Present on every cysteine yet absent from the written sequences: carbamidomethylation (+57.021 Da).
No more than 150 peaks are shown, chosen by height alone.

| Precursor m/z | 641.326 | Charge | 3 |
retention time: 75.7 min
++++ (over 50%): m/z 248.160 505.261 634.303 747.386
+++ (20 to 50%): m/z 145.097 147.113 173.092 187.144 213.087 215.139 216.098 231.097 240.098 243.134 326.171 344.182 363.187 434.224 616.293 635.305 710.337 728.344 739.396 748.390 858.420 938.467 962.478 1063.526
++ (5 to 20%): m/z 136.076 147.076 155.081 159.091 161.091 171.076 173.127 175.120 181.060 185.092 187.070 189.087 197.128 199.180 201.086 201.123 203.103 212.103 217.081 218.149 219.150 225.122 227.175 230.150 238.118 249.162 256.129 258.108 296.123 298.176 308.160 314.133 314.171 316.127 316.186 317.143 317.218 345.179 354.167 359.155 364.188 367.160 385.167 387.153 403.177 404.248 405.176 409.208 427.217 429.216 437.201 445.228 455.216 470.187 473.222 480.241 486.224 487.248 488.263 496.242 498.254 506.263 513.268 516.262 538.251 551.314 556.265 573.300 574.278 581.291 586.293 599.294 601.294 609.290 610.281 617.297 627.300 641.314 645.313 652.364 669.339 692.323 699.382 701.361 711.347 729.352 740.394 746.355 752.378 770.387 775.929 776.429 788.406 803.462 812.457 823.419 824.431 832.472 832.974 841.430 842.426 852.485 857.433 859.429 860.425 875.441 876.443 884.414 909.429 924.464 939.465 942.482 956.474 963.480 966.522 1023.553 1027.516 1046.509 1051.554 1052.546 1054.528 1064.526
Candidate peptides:
1) ATTELETLTSQLEAADTK (0.99)
Modifications: none | Calculated mass: 1920.9528 Da | Intensity explained: 67% | Bonds covered: 15 of 17 | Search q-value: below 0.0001 | Neutral mass: 1920.956 Da | Order not shown by the fragments: A1-T2, T3-E4
Explained peaks: y1 (147.113), y2 (248.160), y3 (363.187), y4 (434.224), y5 (505.261), y6 (634.303), y7 (747.386), y8 (875.441), y9 (962.478), y10 (1063.526), b2 (173.092), b4 (403.177), b5 (516.262), b6 (645.313), b7 (746.355), y2-H2O (230.150), y3-H2O (345.179), y5-H2O (487.248), y6-H2O (616.293), y8-H2O (857.433), y8-NH3 (858.420), y8-H2O 2+ (429.216), b2-H2O (155.081), b3-H2O (256.129), b4-H2O (385.167), b5-H2O (498.254), b6-H2O (627.300), b7-H2O (728.344), b8-H2O (841.430), b9-H2O (942.482), a2 (145.097), int(TS-CO) (161.091), int(TS-H2O) (171.076), int(TT-H2O) (185.092), int(AD) (187.070), int(TL-CO) (187.144), int(TS) (189.087), int(TL-H2O) (197.128), int(EA) (201.086), int(TT) (203.103), int(TE-H2O) (213.087), int(TL) (215.139), int(SQ) (216.098), int(DT) (217.081), int(EL-H2O) (225.122), int(TE) (231.097), int(EL) (243.134), int(AAD) (258.108), int(TLT-H2O) (298.176), int(LEA) (314.171), int(TLT) (316.186), int(TSQ) (317.143), int(TEL-H2O) (326.171), int(TEL) (344.182), int(AADT) (359.155), int(EAAD) (387.153), int(TTEL) (445.228), int(TELE) (473.222), y2 13C (249.162), y3 13C (364.188), y5 13C (506.263), y6-H2O 13C (617.297), y6 13C (635.305), b7-H2O 13C (729.352), y7 13C (748.390), b8-H2O 13C (842.426), y8-NH3 13C (859.429), y8-NH3 13C2 (860.425), y8 13C (876.443), y9 13C (963.480), y10 13C (1064.526)

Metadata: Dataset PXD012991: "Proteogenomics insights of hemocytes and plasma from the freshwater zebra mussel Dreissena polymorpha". Organism of origin: Dreissena polymorpha. The protease here was trypsin. The data come from Q Exactive.